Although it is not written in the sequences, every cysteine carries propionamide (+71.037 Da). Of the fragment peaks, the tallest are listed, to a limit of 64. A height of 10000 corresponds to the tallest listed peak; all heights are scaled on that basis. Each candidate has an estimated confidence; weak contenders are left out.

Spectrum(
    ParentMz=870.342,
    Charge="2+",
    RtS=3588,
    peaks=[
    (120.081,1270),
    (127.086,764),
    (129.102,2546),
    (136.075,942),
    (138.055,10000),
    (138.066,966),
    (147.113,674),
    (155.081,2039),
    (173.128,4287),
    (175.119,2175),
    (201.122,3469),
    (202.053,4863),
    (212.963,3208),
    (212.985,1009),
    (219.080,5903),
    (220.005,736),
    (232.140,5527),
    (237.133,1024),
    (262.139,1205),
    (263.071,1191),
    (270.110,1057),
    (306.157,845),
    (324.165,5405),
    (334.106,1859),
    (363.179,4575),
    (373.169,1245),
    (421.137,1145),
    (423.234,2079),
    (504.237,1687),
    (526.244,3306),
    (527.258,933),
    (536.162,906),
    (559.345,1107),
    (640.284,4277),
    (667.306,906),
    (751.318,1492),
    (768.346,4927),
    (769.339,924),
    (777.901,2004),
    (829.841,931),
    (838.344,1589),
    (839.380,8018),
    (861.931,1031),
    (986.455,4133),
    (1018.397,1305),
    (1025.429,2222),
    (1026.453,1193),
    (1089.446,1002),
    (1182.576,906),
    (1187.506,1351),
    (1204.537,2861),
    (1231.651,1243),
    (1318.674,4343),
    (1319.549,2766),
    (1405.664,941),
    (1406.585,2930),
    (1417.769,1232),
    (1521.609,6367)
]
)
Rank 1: AM[Oxidation]DSDW[Dioxidation]FAQNYMGR, strong
Molecular formula: C73H102N20O26S2; Calculated monoisotopic mass: 1738.6716 Da; Bond coverage: 12 of 13; From protein: Trifunctional enzyme subunit beta, mitochondrial (HADHB, O46629); Residues: 393-406; Taxon: Bos taurus; Stretches of unproven order: A1-M2
Fragment matches: imm F (120.081); imm Y (136.075); b2-CH4SO (155.081); y1 (175.119); b2 (219.080); y2 (232.140); int M[Oxidation]D (263.071); b3-CH4SO (270.110); b3 (334.106); y3 (363.179); b4 (421.137); y4 (526.244); b5 (536.162); y5 (640.284); y6-NH3 (751.318); y6 (768.346); prec-CH4SO^2 (838.344); y7 (839.380); y8 (986.455); y9-NH3 (1187.506); y9 (1204.537); y10 (1319.549); y11 (1406.585); y12 (1521.609)

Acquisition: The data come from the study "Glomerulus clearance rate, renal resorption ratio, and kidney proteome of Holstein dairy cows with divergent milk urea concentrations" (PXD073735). Sample species: Bos taurus. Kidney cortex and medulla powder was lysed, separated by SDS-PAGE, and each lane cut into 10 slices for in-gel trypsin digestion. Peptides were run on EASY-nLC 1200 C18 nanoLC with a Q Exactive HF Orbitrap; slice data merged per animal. Sample details: strain: German Holstein; material: kidney cortex and medulla; medium: total mixed ration, 15% crude protein. The digest was prepared with trypsin. The instrument in this experiment was Q Exactive HF.